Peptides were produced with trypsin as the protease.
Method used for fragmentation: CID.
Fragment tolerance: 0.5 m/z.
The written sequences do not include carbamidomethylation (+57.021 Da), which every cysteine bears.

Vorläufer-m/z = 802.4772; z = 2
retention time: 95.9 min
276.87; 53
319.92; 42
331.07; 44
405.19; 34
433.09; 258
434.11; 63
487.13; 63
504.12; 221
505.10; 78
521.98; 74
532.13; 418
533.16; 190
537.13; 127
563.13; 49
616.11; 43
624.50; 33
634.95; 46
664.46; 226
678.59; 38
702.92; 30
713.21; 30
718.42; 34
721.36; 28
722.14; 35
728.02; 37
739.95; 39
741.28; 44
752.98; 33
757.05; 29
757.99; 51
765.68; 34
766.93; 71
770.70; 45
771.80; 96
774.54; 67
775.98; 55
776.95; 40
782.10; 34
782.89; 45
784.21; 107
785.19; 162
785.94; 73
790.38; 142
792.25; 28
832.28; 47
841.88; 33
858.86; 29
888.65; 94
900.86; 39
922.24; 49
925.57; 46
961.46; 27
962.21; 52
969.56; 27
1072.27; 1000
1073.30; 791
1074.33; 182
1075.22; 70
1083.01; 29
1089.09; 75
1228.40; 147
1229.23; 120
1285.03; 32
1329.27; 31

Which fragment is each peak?
y4 521.98 | y9 1072.27 | y9++ 537.13 | y11 +GV 1228.40 | y12++ +V 664.46 | b2 +YL 276.87 | b4 +VG 433.09 | b5 +V 532.13 | b9 969.56 | a5 or y4-H2O 504.12 | b4 M+1 434.11 | b5 M+1 533.16 | y9 M+1 1073.30 | y11 M+1 1229.23

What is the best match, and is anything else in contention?
1. YLVGVPQVLLDFIK - probable